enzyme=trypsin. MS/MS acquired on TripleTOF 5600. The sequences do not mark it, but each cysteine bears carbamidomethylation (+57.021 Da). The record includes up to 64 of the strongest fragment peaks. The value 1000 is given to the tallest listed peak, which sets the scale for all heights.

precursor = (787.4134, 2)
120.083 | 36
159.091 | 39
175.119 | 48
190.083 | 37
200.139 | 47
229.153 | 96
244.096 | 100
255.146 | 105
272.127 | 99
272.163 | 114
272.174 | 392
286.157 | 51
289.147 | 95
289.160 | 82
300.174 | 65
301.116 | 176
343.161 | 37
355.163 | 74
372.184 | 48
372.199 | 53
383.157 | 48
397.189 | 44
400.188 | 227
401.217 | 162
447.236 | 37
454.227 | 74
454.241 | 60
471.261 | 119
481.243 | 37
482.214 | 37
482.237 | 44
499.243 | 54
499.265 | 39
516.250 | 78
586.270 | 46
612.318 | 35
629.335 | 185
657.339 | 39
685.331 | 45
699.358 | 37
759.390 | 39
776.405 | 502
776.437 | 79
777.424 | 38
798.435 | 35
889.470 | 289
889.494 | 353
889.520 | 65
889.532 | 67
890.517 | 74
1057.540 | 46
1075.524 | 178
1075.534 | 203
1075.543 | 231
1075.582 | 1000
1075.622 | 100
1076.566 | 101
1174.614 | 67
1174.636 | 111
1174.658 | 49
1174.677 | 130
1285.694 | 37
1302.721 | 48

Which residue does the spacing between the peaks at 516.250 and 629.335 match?
The spacing of 113.085 matches leucine or isoleucine (L/I), whose residue mass is 113.084.

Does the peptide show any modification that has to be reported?
No, none.

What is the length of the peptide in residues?
Number of residues: 13.

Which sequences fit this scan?
VGDQVWLFIDEPR, 99%

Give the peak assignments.
imm F = 120.083 | imm W = 159.091 | y1 = 175.119 | y2-NH3 = 255.146 | b3 = 272.127 | y2 = 272.174 | internal GDQ = 301.116 | internal DQV = 343.161 | b4-NH3 = 383.157 | b4 = 400.188 | y3 = 401.217 | a5 = 471.261 | b5-H2O = 481.243 | b5-NH3 = 482.237 | b5 = 499.243 | y4 = 516.250 | y5 = 629.335 | a6 = 657.339 | b6 = 685.331 | y6 = 776.405 | b7 = 798.435 | y7 = 889.470 | y8-H2O = 1057.540 | y8 = 1075.543 | y9 = 1174.636

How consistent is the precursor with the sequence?
Against the calculated m/z of 787.4041, the error is +11.8 ppm.

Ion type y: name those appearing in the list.
y1, y2, y3, y4, y5, y6, y7, y8 and y9.

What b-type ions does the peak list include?
b3, b4, b5, b6 and b7.

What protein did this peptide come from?
Alanine--tRNA ligase, cytoplasmic (AARS1, P49588), residues 585 to 597.